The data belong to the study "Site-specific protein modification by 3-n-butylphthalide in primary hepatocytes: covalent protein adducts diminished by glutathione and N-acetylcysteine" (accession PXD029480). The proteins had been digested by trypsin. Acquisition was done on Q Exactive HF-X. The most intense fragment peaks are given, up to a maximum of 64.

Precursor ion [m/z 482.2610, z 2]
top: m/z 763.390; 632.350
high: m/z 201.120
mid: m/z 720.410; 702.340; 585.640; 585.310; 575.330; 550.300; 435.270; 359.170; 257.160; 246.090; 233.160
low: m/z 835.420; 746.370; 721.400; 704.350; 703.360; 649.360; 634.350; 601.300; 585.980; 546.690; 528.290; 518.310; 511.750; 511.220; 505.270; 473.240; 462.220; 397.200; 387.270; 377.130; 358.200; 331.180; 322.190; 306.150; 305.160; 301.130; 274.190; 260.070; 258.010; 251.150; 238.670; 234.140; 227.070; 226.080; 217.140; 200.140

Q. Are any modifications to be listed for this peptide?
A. Nope.

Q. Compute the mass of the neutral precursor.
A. By the relation M = (m/z − 1.00728) × 2, M is 962.507 Da.

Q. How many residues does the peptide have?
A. Residue count: 9.

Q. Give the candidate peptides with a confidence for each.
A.
* SIMGGMIVR (prob. 0.99)

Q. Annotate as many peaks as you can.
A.
- 201.12: b2
- 246.09: internal-MGG
- 257.16: y2-NH3
- 274.19: y2
- 359.17: internal-IMGG
- 377.13: internal-MGGM
- 387.27: y3
- 518.31: y4
- 575.33: y5
- 632.35: y6
- 746.37: y7-NH3
- 763.39: y7

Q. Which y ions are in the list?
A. y2, y3, y4, y5, y6 and y7.

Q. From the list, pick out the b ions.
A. b2.